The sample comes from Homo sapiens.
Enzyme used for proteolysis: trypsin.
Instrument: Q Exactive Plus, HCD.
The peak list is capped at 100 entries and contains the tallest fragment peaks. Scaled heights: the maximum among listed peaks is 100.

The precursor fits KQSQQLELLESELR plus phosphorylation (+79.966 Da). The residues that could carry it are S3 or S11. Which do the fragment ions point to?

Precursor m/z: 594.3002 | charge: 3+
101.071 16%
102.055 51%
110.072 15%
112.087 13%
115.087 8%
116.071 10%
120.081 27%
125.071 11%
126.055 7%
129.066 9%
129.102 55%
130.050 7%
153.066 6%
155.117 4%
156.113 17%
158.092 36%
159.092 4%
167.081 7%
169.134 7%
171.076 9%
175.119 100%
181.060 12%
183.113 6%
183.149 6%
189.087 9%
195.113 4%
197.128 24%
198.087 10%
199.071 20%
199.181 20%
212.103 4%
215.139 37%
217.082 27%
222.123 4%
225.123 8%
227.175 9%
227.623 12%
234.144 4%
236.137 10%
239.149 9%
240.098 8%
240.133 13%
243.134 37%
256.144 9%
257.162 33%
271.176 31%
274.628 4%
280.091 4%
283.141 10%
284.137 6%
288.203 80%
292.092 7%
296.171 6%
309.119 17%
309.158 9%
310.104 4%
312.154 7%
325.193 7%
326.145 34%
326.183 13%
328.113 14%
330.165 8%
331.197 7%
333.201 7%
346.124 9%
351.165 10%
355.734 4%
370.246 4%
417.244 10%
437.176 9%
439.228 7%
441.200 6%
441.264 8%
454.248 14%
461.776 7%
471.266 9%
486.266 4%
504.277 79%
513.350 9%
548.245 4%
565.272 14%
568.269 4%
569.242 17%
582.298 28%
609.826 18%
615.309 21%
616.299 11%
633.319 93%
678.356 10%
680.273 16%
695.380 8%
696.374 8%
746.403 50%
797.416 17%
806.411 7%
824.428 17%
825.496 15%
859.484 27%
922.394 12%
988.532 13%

The modification is placed on S3, which gives KQS(ph)QQLELLESELR. Take y4 at 504.277, y5 at 633.319 and y6 at 746.403: this evidence fits S3 and not S11.

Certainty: secure
Assignments: {"imm Q": 101.071, "imm E": 102.055, "imm R-NH3": 112.087, "b2-H2O++": 120.081, "y1-NH3": 158.092, "y1": 175.119, "int(ES-CO)": 189.087, "int(ES-H2O)": 199.071, "int(LL-CO)": 199.181, "int(LE-CO)": 215.139, "int(ES)": 217.082, "int(LE-H2O)": 225.123, "int(LL)": 227.175, "b4-H3PO4++": 227.623, "b2-H2O": 239.149, "b2-NH3": 240.133, "int(LE)": 243.134, "b2": 257.162, "y2-NH3": 271.176, "y2": 288.203, "int(LES-H2O)": 312.154, "b3-H3PO4": 326.183, "int(ESE-H2O)": 328.113, "int(LES)": 330.165, "int(ESE)": 346.124, "y3": 417.244, "b4-H3PO4": 454.248, "y4-H2O": 486.266, "y4": 504.277, "b5-H3PO4": 582.298, "y5-H2O": 615.309, "y5-NH3": 616.299, "y5": 633.319, "b5": 680.273, "b6-H3PO4": 695.380, "y6": 746.403, "b7-H3PO4": 824.428, "y7": 859.484, "b7": 922.394, "y8": 988.532}